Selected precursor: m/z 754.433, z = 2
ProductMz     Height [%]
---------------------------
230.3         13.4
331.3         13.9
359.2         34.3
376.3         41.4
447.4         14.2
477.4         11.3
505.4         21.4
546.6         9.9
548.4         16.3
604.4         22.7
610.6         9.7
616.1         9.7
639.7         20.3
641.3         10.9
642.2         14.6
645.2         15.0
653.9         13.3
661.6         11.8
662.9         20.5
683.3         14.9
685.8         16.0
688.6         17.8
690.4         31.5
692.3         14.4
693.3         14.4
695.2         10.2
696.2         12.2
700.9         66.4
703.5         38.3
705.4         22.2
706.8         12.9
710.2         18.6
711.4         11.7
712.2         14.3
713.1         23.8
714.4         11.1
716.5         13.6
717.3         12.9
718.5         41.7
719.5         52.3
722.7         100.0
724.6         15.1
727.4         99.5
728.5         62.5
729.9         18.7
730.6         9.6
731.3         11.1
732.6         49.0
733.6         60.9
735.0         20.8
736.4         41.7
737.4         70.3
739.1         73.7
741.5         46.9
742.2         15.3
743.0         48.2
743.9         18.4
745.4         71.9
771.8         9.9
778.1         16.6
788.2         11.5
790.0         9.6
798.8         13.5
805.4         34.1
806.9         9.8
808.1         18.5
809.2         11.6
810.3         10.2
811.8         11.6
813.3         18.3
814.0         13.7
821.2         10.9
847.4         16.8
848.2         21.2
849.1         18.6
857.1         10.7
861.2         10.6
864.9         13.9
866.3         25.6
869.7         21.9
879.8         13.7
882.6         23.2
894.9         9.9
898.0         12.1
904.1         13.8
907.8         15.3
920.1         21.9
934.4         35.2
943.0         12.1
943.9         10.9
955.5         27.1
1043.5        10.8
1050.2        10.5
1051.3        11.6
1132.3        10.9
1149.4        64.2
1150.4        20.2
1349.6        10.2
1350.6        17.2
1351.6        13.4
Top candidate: (+229.16)-EPWYVVEK(+229.16)
Estimated probability: 0.90
Theoretical neutral mass: 1506.8488 Da | Bond coverage: 5 of 7 | Protein: Mitochondrial tRNA-specific 2-thiouridylase 1 (TRMU, O75648) | Location: 275-282 | Observed mass: 1506.851 Da | Order taken from the database: P2-Y4
Peak labels:
a1	331.3
b1	359.2
y1	376.3
y2	505.4
y3	604.4
y4	703.5
prec-H2O^2+	745.4
b4	805.4

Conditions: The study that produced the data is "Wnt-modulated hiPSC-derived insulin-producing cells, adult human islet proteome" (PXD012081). Origin (species): Homo sapiens. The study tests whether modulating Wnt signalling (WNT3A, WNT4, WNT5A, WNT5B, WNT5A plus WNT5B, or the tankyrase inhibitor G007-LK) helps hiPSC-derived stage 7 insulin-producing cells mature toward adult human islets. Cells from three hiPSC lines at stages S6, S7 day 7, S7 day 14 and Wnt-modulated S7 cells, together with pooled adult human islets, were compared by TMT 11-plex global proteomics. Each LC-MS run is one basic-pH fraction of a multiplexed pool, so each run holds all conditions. The sample: run type: fraction series; material: hiPSC-derived pancreatic endocrine cells and adult pancreatic islets (mixed in TMT pool); extract: basic pH reversed-phase peptide fraction. Digestion enzyme: trypsin. Spectra were acquired by CID fragmentation; the instrument was Orbitrap Fusion. Fragments were measured at unit resolution, so match them within 0.5 m/z.